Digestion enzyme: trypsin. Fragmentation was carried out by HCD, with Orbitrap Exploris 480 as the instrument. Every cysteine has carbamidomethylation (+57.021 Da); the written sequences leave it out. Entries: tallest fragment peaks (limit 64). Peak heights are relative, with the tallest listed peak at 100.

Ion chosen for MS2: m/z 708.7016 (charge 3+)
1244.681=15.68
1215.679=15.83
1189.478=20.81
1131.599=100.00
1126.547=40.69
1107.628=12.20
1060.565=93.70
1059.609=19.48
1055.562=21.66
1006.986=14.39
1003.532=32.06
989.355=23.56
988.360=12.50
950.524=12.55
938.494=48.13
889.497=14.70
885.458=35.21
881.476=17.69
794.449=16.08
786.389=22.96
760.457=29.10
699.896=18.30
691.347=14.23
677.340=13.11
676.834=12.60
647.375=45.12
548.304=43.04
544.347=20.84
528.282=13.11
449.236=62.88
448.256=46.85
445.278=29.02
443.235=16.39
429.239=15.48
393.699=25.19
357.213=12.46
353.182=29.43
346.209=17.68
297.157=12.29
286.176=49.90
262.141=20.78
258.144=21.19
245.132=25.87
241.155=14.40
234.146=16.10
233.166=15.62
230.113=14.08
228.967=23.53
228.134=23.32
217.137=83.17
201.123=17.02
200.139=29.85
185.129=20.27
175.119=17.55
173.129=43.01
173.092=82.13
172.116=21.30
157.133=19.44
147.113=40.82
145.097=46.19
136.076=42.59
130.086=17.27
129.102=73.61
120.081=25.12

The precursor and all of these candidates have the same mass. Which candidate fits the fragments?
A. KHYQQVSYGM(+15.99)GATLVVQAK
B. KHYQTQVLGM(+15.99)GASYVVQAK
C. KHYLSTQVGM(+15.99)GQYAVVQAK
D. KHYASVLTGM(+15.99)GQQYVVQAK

Final answer: B, KHYQTQVLGM(+15.99)GASYVVQAK. In terms of matched b and y ions, the counts are 4 for A, 12 for B, 4 for C and 4 for D.

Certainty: near certain, 99%
Peak labels: 129.102 y1-H2O | 130.086 y1-NH3 | 136.076 Y immonium | 147.113 y1 | 200.139 y2-H2O | 201.123 y2-NH3 | 346.209 y3 | 393.699 b6(2+) | 443.235 b7(2+) | 445.278 y4 | 528.282 b9(2+) | 544.347 y5 | 786.389 b6 | 794.449 y7 | 885.458 b7 | 1055.562 b9 | 1126.547 y11